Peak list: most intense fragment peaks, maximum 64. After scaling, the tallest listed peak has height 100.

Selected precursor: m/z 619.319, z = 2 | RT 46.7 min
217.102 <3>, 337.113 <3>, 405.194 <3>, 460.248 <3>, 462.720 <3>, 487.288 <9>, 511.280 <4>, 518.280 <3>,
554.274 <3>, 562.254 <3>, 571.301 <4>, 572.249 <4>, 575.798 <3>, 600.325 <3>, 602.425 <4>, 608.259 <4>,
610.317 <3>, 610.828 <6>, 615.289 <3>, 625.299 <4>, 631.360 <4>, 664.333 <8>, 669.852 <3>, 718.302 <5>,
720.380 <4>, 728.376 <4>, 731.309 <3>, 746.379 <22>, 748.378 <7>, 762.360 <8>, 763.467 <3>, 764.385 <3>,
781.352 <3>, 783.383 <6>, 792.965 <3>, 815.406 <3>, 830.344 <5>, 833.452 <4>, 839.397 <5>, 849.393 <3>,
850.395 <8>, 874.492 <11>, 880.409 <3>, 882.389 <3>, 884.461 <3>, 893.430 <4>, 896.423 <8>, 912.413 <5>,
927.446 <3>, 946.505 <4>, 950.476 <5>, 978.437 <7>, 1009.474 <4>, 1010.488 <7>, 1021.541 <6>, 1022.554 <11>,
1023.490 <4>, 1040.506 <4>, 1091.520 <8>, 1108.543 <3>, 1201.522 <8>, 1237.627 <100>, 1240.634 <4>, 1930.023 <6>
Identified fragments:
precursor: 1237.627
y6: 746.379
y7: 874.492
b9: 1091.520
b8: 978.437
y8: 1021.541
y5: 631.360
y6-H2O: 728.376
y8++: 511.280
b7: 849.393
precursor-H2O++: 610.317
y9++: 575.798
y4: 518.280
Best candidate: SEFKDIEEIK, probability 0.99
Molecular formula: C55H88N12O20
Backbone bonds with an ion: 9 of 9
Taxon: Homo sapiens
Observed mass: 1236.623 Da
Stretches of unproven order: none

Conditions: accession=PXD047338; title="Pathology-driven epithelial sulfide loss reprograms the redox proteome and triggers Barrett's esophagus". Species of origin: Homo sapiens. Experimental condition: material: esophageal biopsy. Peptides were generated by digestion with trypsin. MS instrument: timsTOF Pro 2.